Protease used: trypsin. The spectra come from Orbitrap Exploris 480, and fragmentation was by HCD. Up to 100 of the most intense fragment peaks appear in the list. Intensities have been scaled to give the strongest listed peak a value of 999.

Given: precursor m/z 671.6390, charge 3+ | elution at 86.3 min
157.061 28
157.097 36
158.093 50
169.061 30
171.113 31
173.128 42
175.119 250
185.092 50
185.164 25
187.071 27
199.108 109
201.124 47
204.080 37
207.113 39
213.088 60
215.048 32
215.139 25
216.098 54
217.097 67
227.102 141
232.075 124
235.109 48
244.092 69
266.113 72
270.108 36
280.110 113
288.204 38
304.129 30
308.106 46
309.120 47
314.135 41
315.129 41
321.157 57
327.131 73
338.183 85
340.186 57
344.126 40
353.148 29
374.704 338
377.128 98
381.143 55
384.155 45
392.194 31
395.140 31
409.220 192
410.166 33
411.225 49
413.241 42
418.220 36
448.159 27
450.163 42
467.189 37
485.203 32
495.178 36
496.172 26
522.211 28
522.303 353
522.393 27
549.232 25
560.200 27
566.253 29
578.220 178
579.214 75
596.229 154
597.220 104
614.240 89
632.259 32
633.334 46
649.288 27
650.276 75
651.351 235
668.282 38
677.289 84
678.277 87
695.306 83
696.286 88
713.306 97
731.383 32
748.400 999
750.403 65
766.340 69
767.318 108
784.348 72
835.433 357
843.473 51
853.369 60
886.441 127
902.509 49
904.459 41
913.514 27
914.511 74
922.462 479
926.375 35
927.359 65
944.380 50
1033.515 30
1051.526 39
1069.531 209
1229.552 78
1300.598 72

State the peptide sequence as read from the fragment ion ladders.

The neutral mass of the precursor (m/z 671.6390, 3+) is 2011.895 Da.

y series read C-terminus first; origin at water plus a proton (19.018):
y1 175.119: +156.101 = R
y2 338.183: +163.064 = Y
y3 409.220: +71.037 = A
y4 522.303: +113.083 = L/I
y5 651.351: +129.048 = E
y6 748.400: +97.049 = P
y7 835.433: +87.033 = S
y8 922.462: +87.029 = S
y9 1069.531: +147.069 = F
y10 1229.552: +160.021 = C(+57.02)
y11 1300.598: +71.046 = A
Taking the last y ion from MH+ leaves 712.30 = residues left unassigned

We read the b series from the N-terminus, starting from a proton (1.007):
b? 187.071: +186.064 = a gap that may be W, or A + D, or E + G (this step gives no order)
b? 614.240: +427.169 = residues left unassigned
b? 713.306: +99.066 = V
b? 784.348: +71.042 = A
b? 944.380: +160.032 = C(+57.02)

Putting the steps together: <186.064><427.169>VAC[Carbamidomethyl]FSSPELAYR. This is not a full sequence. L is written for L/I.

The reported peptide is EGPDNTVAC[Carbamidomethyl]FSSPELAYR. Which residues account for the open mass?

186.064 Da is EG, whose residues add up to 186.064.
427.169 Da is PDNT, whose residues add up to 427.170.
Whole peptide: calculated 2011.895 Da, measured 2011.895.

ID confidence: secure
Matched peaks: internal SP-CO = 157.097, y1-NH3 = 158.093, b2-H2O = 169.061, internal VA = 171.113, internal TV-CO = 173.128, y1 = 175.119, internal SP = 185.092, b2 = 187.071, internal PE-CO = 199.108, internal TV = 201.124, internal AC[Carbamidomethyl]-CO = 204.080, internal FS-CO = 207.113, internal PD = 213.088, internal NT = 216.098, internal FS-H2O = 217.097, internal PE = 227.102, internal AC[Carbamidomethyl] = 232.075, internal FS = 235.109, b3-H2O = 266.113, internal GPD = 270.108, internal C[Carbamidomethyl]F-CO = 280.110, internal C[Carbamidomethyl]F = 308.106, internal SPE = 314.135, y2-NH3 = 321.157, internal PDN = 327.131, y2 = 338.183, internal PEL = 340.186, y6^2 = 374.704, internal C[Carbamidomethyl]FS-H2O = 377.128, b4-H2O = 381.143, internal GPDN = 384.155, y3-NH3 = 392.194, internal C[Carbamidomethyl]FS = 395.140, y3 = 409.220, internal PELA = 411.225, y7^2 = 418.220, b5-H2O = 495.178, b5-NH3 = 496.172, y4 = 522.303, b6-H2O = 596.229, b6-NH3 = 597.220, b6 = 614.240, y5-H2O = 633.334, y5 = 651.351, b7-H2O = 695.306, b7-NH3 = 696.286, b7 = 713.306, y6 = 748.400, b8-H2O = 766.340, b8-NH3 = 767.318, b8 = 784.348, y7 = 835.433, y8-H2O = 904.459, y8 = 922.462, b9-H2O = 926.375, b9-NH3 = 927.359, b9 = 944.380, y9-H2O = 1051.526, y9 = 1069.531, y10 = 1229.552, y11 = 1300.598